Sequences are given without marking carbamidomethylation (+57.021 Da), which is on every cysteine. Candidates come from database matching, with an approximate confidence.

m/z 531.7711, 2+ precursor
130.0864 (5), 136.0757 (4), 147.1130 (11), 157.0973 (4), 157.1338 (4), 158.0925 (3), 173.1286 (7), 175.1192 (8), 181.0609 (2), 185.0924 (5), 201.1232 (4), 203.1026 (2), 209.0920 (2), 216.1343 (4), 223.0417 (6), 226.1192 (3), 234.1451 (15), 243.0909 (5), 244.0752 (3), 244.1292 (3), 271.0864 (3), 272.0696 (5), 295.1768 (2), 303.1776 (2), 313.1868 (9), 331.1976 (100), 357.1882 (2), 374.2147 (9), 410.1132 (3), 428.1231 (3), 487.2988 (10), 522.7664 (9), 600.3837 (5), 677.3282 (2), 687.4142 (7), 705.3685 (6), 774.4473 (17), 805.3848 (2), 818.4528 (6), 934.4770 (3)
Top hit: QCSSLLAQR, near certain
PTMs: only the fixed ones
Calculated monoisotopic mass: 1061.5288 Da
Error: -1.1 ppm
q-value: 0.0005
Stretches of unproven order: none
Fragment ions: 158.0925 y1-NH3, 175.1192 y1, 271.0864 b2-H2O, 272.0696 b2-NH3, 303.1776 y2, 313.1868 int LAQ, 357.1882 y3-NH3, 374.2147 y3, 487.2988 y4, 522.7664 precursor-H2O(2+), 600.3837 y5, 687.4142 y6, 774.4473 y7, 934.4770 y8

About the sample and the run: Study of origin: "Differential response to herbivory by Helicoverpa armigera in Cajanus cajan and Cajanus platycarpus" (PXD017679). The sample was prepared from Cajanus cajan. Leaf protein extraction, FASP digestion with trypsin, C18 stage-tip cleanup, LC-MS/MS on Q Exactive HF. The proteins had been digested by trypsin. The spectra were recorded on Q Exactive HF.